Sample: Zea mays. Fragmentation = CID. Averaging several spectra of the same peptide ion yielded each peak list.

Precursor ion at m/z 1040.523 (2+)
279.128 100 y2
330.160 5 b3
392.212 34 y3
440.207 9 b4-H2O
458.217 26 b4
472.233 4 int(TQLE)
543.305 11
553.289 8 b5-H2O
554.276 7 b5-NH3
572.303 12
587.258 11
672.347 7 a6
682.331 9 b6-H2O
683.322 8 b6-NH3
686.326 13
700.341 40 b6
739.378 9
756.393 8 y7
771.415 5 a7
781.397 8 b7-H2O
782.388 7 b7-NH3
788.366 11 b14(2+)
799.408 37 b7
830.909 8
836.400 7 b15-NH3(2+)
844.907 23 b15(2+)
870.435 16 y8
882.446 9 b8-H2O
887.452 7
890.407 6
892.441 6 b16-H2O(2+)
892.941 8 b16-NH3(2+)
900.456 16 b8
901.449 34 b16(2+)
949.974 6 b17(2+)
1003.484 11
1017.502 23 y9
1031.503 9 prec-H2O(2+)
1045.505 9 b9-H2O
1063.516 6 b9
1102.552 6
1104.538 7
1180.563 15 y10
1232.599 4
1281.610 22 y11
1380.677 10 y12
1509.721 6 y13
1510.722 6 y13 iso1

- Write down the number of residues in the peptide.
  The peptide has 18 residues.

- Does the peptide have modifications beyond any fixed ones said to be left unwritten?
  No, nothing to report.

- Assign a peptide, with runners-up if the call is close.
  LDTQLEVTYFNHGGILPY [0.99]

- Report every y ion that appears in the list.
  y2, y3, y7, y8, y9, y10, y11, y12 and y13.